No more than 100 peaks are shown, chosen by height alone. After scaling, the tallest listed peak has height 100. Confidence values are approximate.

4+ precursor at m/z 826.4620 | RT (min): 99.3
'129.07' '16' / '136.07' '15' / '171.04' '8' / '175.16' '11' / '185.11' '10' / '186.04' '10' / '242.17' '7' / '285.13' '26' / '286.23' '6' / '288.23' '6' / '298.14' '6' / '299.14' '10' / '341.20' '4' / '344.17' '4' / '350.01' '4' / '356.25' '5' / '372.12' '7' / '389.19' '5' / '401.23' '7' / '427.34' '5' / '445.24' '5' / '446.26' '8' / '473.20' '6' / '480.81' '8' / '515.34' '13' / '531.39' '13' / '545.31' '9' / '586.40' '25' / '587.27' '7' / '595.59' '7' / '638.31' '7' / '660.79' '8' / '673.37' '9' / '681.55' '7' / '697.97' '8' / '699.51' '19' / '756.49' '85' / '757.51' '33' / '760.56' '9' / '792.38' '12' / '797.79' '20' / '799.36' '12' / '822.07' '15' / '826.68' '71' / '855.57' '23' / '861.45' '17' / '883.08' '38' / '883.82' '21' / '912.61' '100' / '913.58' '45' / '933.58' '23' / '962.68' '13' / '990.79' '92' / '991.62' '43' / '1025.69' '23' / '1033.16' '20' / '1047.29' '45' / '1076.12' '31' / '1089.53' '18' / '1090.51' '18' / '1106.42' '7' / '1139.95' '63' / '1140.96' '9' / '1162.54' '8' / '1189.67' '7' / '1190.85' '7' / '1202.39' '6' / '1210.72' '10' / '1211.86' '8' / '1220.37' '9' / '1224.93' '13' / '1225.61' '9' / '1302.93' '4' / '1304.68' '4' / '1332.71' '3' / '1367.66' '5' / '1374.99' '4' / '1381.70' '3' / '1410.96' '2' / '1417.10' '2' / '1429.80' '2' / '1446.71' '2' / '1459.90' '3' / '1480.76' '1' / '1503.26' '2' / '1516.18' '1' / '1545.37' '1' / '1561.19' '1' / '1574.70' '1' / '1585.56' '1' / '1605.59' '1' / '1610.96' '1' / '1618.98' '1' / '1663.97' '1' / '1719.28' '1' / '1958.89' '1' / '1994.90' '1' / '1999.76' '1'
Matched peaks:
| m/z | ion |
|---|---|
| 175.16 | y1 +R |
| 288.23 | y2 +L |
| 401.23 | y3 +L |
| 515.34 | y4 +N |
| 586.40 | y5 +A |
| 699.51 | y6 +L |
| 756.49 | y7 +G |
| 855.57 | y8 +V |
| 912.61 | y9 +G |
| 1025.69 | y10 +L |
| 1210.72 | y12 +GQ |
| 285.13 | b2 +FH |
| 372.12 | b3 +S |
| 473.20 | b4 +T |
| 673.37 | b6 +SI |
| 480.81 | b9²⁺ +SEA |
| 1089.53 | b10 +E |
| 545.31 | b10²⁺ |
| 933.58 | b17²⁺ |
| 990.79 | b19²⁺ +GG |
| 660.79 | b19³⁺ |
| 1047.29 | b20²⁺ +L |
| 1139.95 | b22²⁺ +GQ |
| 797.79 | b23³⁺ +L |
| 1224.93 | b24²⁺ +G |
| 1302.93 | b26²⁺ +VG |
| 681.55 | y6-H2O |
| 344.17 | a3 |
| 861.45 | a8 |
| 883.08 | y18²⁺ or b16²⁺ |
| 822.07 | precursor-H2O⁴⁺ |
| 587.27 | y5 M+1 |
| 757.51 | y7 M+1 |
| 913.58 | y9 M+1 |
| 1211.86 | y12 M+1 |
Peptide candidates:
- FHSTSISEAEPPRVLITGGLGQLGVGLANLLR, confident, 99%
Error: +1.3 ppm
Cleavages seen: 19 of 31
Source protein: L-threonine 3-dehydrogenase, mitochondrial (Tdh, Q8K3F7)
Observed mass: 3301.819 Da
Stretches of unproven order: F1-H2, S5-I6, S7-A9, P11-T17, G21-Q22

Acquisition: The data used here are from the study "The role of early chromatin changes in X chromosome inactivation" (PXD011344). Organism(s): Mus musculus. Conditions of this sample: strain: TX1072 female embryonic stem cell line or derived clone; material: embryonic stem cell nuclear extract; extract: anti-FLAG immunoprecipitation, on-bead digest. Digest: trypsin. Note that the data were acquired on Orbitrap Fusion with HCD fragmentation. The fragment scans are low resolution (about ±0.5 m/z).